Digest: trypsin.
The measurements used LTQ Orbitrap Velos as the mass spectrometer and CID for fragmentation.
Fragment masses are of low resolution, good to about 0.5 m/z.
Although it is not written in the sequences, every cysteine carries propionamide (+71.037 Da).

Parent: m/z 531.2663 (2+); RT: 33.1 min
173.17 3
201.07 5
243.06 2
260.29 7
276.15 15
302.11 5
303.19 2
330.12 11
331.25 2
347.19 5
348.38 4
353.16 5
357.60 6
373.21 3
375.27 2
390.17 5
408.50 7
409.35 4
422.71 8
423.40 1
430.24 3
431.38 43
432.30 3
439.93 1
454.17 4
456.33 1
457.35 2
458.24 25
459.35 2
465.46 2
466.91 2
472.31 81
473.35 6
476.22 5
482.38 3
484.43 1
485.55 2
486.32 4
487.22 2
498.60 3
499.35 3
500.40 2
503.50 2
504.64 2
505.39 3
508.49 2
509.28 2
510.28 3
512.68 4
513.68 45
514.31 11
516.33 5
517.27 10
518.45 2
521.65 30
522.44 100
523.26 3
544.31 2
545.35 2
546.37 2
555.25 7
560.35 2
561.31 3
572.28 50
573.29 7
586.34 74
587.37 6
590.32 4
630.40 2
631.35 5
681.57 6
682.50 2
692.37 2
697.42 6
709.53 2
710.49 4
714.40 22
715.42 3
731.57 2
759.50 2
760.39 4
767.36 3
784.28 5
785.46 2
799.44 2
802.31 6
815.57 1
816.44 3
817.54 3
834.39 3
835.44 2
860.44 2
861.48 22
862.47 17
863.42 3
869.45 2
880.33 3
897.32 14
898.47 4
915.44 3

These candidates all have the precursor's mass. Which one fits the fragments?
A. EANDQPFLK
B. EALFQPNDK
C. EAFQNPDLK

Choice C (EAFQNPDLK). Matching the b and y ions to the spectrum gives 9 for A, 6 for B and 15 for C.

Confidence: 99%
Peak labels: {"173.17": "a2", "201.07": "b2", "260.29": "y2", "330.12": "b3-H2O", "375.27": "y3", "422.71": "y7-H2O++ or y7-NH3++", "431.38": "y7++", "458.24": "b4-H2O", "459.35": "b4-H2O M+1", "472.31": "y4", "473.35": "y4 M+1", "476.22": "b4", "522.44": "precursor-H2O++", "572.28": "b5-H2O", "586.34": "y5", "587.37": "y5 M+1", "590.32": "b5", "697.42": "y6-NH3", "714.40": "y6", "715.42": "y6 M+1", "784.28": "b7-H2O", "785.46": "b7-H2O M+1", "802.31": "b7", "861.48": "y7", "897.32": "b8-H2O"}